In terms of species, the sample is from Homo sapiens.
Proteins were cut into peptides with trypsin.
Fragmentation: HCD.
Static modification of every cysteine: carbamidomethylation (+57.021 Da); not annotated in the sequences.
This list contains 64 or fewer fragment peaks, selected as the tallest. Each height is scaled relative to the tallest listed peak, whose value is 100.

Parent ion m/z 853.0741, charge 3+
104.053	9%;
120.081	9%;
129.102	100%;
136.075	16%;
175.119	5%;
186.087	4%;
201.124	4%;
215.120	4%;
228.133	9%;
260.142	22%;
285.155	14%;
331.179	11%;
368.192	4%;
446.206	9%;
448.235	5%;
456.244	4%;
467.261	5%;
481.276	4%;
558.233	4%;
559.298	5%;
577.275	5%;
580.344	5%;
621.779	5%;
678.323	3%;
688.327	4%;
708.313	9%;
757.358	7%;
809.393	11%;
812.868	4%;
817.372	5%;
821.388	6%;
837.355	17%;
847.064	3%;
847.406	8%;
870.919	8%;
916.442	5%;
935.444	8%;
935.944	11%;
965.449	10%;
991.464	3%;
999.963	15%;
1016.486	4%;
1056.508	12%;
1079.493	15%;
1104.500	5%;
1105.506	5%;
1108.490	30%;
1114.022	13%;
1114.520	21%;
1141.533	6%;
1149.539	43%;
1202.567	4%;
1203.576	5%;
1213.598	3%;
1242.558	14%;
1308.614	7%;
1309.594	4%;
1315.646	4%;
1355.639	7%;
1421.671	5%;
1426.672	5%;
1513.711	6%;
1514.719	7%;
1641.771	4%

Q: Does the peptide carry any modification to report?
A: No modifications to list.

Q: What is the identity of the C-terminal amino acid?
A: Arginine, R.

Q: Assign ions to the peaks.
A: y1 +R = 175.12 | y3 +CL = 448.24 | y4 +E = 577.28 | y5 +M = 708.31 | y6 +E = 837.36 | y7 +K = 965.45 | y8 +N = 1079.49 | y9 +Y = 1242.56 | y9(2+) = 621.78 | y10 +L = 1355.64 | y10(2+) = 678.32 | y11 +A = 1426.67 | y12 +S = 1513.71 | y12(2+) = 757.36 | y13 +Q = 1641.77 | y13(2+) = 821.39 | y14(2+) +V = 870.92 | y15(2+) +E = 935.44 | y16(2+) +E = 999.96 | y17(2+) +L = 1056.51 | y18(2+) +D = 1114.02 | y19(2+) +A = 1149.54 | y20(2+) +K = 1213.60 | y20(3+) = 809.39 | b2 +MK = 260.14 | b3 +A = 331.18 | b4 +D = 446.21 | b6 +LE = 688.33 | b7 +E = 817.37 | b8 +V = 916.44 | b11 +QSA = 1202.57 | b12 +L = 1315.65 | y13-NH3(2+) = 812.87 | y18-NH3(2+) = 1105.51 | prec-H2O(3+) = 847.06 | prec-NH3(3+) = 847.41 | int(VQ) = 228.13 | immonium M = 104.05 | immonium Y = 136.08 | y15(2+) 13C = 935.94 | y18(2+) 13C = 1114.52 | b11 13C = 1203.58 | y12 13C = 1514.72

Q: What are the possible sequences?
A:
  MKADLEEVQSALYNKEMECLR, secure